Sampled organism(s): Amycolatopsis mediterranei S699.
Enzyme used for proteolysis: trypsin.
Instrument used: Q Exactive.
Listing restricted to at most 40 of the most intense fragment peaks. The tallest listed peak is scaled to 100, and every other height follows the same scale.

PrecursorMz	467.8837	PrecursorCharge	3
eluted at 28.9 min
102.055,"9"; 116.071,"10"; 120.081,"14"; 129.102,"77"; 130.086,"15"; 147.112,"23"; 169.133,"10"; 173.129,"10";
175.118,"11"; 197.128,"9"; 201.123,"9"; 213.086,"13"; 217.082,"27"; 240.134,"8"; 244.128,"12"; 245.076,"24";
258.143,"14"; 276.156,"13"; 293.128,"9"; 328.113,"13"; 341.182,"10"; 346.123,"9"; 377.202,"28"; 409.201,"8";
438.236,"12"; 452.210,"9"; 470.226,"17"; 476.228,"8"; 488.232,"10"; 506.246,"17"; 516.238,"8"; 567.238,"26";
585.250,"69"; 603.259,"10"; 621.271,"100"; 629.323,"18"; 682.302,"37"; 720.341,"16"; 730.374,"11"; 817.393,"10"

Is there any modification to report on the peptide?
Modifications to report: none.

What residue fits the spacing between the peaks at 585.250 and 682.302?
It works out to 97.052, which fits proline (P) (residue mass 97.053).

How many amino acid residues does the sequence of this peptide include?
The peptide has 12 residues.

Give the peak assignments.
| m/z | ion |
|---|---|
| 147.112 | y1 |
| 276.156 | y2 |
| 377.202 | y3 |
| 506.246 | y4 |
| 621.271 | y5 |
| 720.341 | y6 |
| 817.393 | y7 |
| 409.201 | y7++ |
| 245.076 | b2 |
| 470.226 | b4 |
| 585.250 | b5 |
| 293.128 | b5++ |
| 682.302 | b6 |
| 129.102 | y1-H2O |
| 130.086 | y1-NH3 |
| 258.143 | y2-H2O |
| 488.232 | y4-H2O |
| 603.259 | y5-H2O |
| 452.210 | b4-H2O |
| 567.238 | b5-H2O |
| 217.082 | a2 |
| 169.133 | PV-CO internal |
| 197.128 | PV internal |
| 213.086 | PD internal |
| 328.113 | DET-H2O internal |
| 341.182 | KPD internal |
| 346.123 | DET internal |
| 438.236 | KPDP internal |
| 102.055 | Imm-E |

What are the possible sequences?
DEKPDPVDETEK - 0.99

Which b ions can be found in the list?
b2, b4, b5 and b6.

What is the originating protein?
Chromosome segregation-related protein (RAM_07990, A0A9R0NT11), residues 335 to 346.

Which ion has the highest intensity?
Peak m/z 621.271 -> y5: the last 5 residues (DETEK), charge 1+.

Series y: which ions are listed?
y1, y2, y3, y4, y5, y6 and y7.